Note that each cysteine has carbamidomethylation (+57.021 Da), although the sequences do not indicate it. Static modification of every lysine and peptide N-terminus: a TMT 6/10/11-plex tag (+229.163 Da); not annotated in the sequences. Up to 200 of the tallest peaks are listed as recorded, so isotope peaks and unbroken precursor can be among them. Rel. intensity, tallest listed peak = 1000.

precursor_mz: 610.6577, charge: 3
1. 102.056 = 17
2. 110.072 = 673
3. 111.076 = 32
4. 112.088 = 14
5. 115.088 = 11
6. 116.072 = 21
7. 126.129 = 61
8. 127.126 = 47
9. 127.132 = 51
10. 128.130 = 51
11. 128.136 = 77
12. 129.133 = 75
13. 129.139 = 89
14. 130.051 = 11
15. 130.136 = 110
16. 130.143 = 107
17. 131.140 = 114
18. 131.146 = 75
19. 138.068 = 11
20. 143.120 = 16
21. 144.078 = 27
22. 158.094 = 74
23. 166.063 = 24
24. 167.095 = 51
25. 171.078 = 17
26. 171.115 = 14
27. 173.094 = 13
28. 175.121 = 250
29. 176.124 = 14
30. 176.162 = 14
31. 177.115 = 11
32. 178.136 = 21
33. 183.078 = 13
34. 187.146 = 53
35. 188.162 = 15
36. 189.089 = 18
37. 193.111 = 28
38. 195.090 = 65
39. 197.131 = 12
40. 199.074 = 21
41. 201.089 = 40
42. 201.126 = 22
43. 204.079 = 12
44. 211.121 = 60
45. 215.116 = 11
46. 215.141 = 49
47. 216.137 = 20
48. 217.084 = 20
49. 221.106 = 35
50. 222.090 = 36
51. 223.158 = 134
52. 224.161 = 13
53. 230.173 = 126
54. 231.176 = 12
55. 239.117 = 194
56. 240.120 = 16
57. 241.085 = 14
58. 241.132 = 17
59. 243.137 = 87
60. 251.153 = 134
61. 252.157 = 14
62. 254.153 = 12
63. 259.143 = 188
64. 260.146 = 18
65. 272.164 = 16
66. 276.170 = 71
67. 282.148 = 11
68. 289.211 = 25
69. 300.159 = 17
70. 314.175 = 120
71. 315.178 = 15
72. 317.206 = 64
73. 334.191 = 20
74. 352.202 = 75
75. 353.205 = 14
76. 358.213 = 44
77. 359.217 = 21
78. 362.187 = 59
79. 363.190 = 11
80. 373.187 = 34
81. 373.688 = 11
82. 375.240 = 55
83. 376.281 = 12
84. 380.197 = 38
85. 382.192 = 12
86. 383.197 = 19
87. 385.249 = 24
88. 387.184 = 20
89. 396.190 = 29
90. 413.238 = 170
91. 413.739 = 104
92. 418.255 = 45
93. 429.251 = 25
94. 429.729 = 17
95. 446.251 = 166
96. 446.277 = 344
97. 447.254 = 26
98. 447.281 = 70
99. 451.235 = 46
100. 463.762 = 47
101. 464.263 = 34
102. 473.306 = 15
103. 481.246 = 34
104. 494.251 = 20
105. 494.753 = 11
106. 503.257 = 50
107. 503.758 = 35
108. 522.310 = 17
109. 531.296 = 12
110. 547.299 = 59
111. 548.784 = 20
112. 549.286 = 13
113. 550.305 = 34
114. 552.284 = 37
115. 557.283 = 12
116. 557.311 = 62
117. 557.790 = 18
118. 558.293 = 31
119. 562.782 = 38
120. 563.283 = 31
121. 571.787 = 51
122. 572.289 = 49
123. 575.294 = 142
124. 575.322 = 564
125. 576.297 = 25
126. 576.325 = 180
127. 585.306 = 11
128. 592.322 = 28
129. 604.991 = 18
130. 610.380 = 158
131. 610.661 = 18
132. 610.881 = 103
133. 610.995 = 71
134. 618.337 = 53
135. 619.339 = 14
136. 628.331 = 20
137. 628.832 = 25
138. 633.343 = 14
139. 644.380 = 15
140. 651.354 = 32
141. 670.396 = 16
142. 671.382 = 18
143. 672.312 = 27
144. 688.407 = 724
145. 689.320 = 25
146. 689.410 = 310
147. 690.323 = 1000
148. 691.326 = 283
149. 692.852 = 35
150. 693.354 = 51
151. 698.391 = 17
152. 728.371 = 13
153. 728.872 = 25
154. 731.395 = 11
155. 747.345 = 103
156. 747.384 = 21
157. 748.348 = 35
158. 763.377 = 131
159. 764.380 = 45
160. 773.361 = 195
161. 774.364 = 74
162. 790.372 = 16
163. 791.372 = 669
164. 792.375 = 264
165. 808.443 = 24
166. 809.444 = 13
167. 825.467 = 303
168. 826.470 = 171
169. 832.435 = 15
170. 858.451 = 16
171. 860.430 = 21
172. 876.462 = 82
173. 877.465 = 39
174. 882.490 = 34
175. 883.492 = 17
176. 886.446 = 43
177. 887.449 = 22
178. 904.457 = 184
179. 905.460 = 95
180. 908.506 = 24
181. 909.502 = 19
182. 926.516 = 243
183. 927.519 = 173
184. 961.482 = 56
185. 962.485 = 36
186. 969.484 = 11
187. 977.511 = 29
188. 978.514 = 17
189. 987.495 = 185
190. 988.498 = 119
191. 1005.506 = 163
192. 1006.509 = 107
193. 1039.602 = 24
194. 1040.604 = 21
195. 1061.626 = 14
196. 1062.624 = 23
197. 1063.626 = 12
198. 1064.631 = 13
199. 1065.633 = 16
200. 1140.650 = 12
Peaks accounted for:
175.121 y_1 +R
276.170 y_2 +T
375.240 y_3 +V
446.277 y_4 +A
575.322 y_5 +E
688.407 y_6 +L
825.467 y_7 +H
413.238 y_7++
926.516 y_8 +T
463.762 y_8++
1039.602 y_9 +I
1140.650 y_10 +T
317.206 b_1 +S
446.251 b_2 +E
575.294 b_3 +E
690.323 b_4 +D
791.372 b_5 +T
904.457 b_6 +I
1005.506 b_7 +T
571.787 b_8++ +H
628.331 b_9++ +L
692.852 b_10++ +E
728.371 b_11++ +A
158.094 y_1-NH3
259.143 y_2-NH3
358.213 y_3-NH3
429.251 y_4-NH3
557.311 y_5-H2O
558.293 y_5-NH3
670.396 y_6-H2O
671.382 y_6-NH3
808.443 y_7-NH3
908.506 y_8-H2O
557.283 b_3-H2O
672.312 b_4-H2O
773.361 b_5-H2O
886.446 b_6-H2O
987.495 b_7-H2O
562.782 b_8-H2O++
289.211 a_1
418.255 a_2
547.299 a_3
763.377 a_5
876.462 a_6
977.511 a_7
610.661 p+++
143.120 internal AV-CO
171.115 internal AV
173.094 internal EA-CO
183.078 internal EA-H2O
187.146 internal TI-CO
189.089 internal DT-CO
197.131 internal TI-H2O
199.074 internal DT-H2O
201.089 internal EA
201.126 internal VT
211.121 internal TH-CO
215.141 internal TI
217.084 internal DT
221.106 internal TH-H2O
223.158 internal HL-CO
239.117 internal TH
243.137 internal LE
251.153 internal HL
254.153 internal AVT-H2O
272.164 internal AVT
282.148 internal EAV-H2O
300.159 internal EAV
314.175 internal LEA
334.191 internal ITH-H2O
352.202 internal ITH
362.187 internal HLE-H2O
380.197 internal HLE
451.235 internal HLEA
481.246 internal THLE
102.056 Imm-E
110.072 Imm-H
112.088 Imm-R-NH3
230.173 cleaved tag
126.129 reporter
127.126 reporter
127.132 reporter
128.130 reporter
128.136 reporter
129.133 reporter
129.139 reporter
130.136 reporter
130.143 reporter
131.140 reporter
131.146 reporter
111.076 Imm-H isotope
176.124 y_1 isotope
224.161 internal HL-CO isotope
231.176 cleaved tag isotope
240.120 internal TH isotope
252.157 internal HL isotope
260.146 y_2-NH3 isotope
315.178 internal LEA isotope
353.205 internal ITH isotope
359.217 y_3-NH3 isotope
363.190 internal HLE-H2O isotope
413.739 y_7++ isotope
447.254 b_2 isotope
447.281 y_4 isotope
464.263 y_8++ isotope
563.283 b_8-H2O++ isotope
572.289 b_8++ isotope
576.297 b_3 isotope
576.325 y_5 isotope
628.832 b_9++ isotope
689.410 y_6 isotope
691.326 b_4 isotope
693.354 b_10++ isotope
764.380 a_5 isotope
774.364 b_5-H2O isotope
792.375 b_5 isotope
809.444 y_7-NH3 isotope
826.470 y_7 isotope
877.465 a_6 isotope
887.449 b_6-H2O isotope
905.460 b_6 isotope
909.502 y_8-H2O isotope
927.519 y_8 isotope
978.514 a_7 isotope
988.498 b_7-H2O isotope
1006.509 b_7 isotope
1040.604 y_9 isotope
Assignment: SEEDTITHLEAVTR
ID confidence: 99%
Mods: only the fixed ones; Chemical formula: C74[13C]4H129N20[15N]O29; Theoretical neutral mass: 1828.9370 Da; Mass error: +7.8 ppm; Intensity explained: 86%; From protein: Protein-arginine kinase (mcsB, B8G1T2); Location: 230-243; Taxon: Desulfitobacterium hafniense; Neutral mass: 1828.951 Da

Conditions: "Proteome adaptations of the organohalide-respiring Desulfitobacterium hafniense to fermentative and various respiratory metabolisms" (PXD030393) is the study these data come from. The sample originates from Desulfitobacterium hafniense DCB-2. Sample details: strain: DCB-2; material: cells; extract: OFF-Gel peptide fraction; fraction: 01. Digest: trypsin. Instrument used: Orbitrap Fusion Lumos. Fragmentation used: HCD.